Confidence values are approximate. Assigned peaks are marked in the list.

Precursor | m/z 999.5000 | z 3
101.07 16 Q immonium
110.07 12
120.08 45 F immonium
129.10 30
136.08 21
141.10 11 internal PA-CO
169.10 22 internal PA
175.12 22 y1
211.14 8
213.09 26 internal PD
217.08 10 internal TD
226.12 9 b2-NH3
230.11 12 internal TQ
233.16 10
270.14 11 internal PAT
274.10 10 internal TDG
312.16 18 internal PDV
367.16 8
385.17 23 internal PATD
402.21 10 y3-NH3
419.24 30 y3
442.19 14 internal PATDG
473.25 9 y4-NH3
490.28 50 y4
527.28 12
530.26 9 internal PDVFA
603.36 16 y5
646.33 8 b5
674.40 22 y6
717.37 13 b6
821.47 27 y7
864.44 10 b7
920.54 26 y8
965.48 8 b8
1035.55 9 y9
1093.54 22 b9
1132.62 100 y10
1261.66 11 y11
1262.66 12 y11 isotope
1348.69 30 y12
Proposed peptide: KNQFQAFTQPATDGLSEPDVFAIAPFR with an M+1 precursor
Posterior probability: 85%
Alternative assignments: none in contention
Calculated monoisotopic mass: 2994.4876 Da; Matched intensity: 87%

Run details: Source organism: Homo sapiens. Protease for the digest: trypsin. Fragmentation by HCD.